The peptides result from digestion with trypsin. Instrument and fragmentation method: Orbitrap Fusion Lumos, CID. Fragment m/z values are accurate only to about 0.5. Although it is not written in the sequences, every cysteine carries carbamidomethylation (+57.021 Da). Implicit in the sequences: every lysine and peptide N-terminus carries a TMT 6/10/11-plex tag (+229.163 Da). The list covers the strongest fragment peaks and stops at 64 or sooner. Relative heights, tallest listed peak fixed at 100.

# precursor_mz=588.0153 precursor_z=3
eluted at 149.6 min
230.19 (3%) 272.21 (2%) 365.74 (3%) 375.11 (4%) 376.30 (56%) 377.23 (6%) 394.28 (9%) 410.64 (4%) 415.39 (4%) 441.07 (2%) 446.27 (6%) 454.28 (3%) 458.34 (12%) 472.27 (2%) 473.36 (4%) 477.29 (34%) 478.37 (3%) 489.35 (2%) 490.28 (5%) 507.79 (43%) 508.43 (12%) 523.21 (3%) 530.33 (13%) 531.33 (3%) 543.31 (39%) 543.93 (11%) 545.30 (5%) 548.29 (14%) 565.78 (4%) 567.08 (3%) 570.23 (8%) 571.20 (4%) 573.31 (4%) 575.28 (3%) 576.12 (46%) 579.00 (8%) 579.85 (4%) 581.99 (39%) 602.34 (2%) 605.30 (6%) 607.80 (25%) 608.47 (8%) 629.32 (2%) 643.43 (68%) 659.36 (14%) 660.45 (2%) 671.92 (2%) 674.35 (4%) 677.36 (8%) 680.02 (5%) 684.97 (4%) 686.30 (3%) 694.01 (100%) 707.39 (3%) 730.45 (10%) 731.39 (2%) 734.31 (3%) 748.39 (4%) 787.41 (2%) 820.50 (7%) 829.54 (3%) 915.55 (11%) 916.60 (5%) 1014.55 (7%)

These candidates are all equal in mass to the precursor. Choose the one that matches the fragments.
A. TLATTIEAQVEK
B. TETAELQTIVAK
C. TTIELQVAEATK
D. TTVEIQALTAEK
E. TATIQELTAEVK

C, peptide TTIELQVAEATK. Matched fragment ions of the b and y series: 2 for A, 3 for B, 11 for C, 5 for D and 1 for E.

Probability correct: 0.99
Labelled peaks:
- y1, 376.30
- y1+i, 377.23
- b5(2+), 394.28
- b6(2+), 458.34
- y2, 477.29
- y2+i, 478.37
- b7(2+), 507.79
- y3-H2O, 530.33
- b8(2+), 543.31
- b3, 545.30
- y3, 548.29
- prec-H2O(3+), 581.99
- b9(2+), 607.80
- b10(2+), 643.43
- y4-H2O, 659.36
- y4-H2O+i, 660.45
- b4, 674.35
- y4, 677.36
- b11(2+), 694.01
- y5-H2O, 730.45
- y5, 748.39
- b5, 787.41
- b6, 915.55
- b6+i, 916.60
- b7, 1014.55